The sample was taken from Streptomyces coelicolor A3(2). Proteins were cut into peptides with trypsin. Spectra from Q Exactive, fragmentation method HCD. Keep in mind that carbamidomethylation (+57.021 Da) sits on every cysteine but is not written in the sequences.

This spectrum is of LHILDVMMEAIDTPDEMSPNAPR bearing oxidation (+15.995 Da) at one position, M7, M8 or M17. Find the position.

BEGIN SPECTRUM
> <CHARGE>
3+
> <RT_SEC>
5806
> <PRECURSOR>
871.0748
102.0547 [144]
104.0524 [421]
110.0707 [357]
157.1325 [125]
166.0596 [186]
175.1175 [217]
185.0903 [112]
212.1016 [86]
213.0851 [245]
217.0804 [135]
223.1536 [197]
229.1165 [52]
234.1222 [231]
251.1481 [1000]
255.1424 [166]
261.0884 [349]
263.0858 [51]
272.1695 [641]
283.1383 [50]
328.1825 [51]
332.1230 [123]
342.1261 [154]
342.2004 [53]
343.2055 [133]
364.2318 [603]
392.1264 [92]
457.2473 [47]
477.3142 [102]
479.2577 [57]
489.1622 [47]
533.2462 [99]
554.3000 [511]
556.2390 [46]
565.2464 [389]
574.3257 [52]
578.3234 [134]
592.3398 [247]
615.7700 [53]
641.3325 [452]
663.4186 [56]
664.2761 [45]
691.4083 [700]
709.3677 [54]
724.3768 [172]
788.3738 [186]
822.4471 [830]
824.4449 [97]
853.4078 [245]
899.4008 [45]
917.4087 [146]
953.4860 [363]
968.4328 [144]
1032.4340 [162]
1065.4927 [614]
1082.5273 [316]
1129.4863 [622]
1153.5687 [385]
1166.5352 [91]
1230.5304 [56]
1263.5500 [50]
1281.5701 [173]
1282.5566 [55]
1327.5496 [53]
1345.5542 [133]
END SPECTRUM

Compatible with y10^2+ at 565.2464, y10 at 1129.4863 and b10 at 1153.5687: M17. Not compatible: M8. Take y10^2+ at 565.2464, b7 at 822.4471 and y10 at 1129.4863: this evidence fits M17 and not M7. LHILDVMMEAIDTPDEM[Oxidation]SPNAPR, with M17 as the site.

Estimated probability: 0.99
Ion assignments:
102.0547	imm E
104.0524	imm M
110.0707	imm H
175.1175	y1
185.0903	internal SP
212.1016	internal PN
213.0851	internal PD
217.0804	internal DT
223.1536	a2
229.1165	internal LD
251.1481	b2
255.1424	y2-17
261.0884	internal ME
263.0858	internal MM
272.1695	y2
283.1383	internal PNA
328.1825	internal LDV
332.1230	internal MEA
342.1261	internal PDE
342.2004	internal ILD
343.2055	y3
364.2318	b3
392.1264	internal MME
457.2473	y4
477.3142	b4
479.2577	internal HILD
489.1622	internal PDEM[Oxidation]
533.2462	y10-64^2+
554.3000	y5
556.2390	y10-18^2+
565.2464	y10^2+
574.3257	b5-18
592.3398	b5
615.7700	y11^2+
641.3325	y6
664.2761	y12-18^2+
691.4083	b6
822.4471	b7
853.4078	y8-64
899.4008	y8-18
917.4087	y8
953.4860	b8
968.4328	y9-64
1032.4340	y9
1065.4927	y10-64
1082.5273	b9
1129.4863	y10
1153.5687	b10
1166.5352	y11-64
1230.5304	y11
1327.5496	y12-18
1345.5542	y12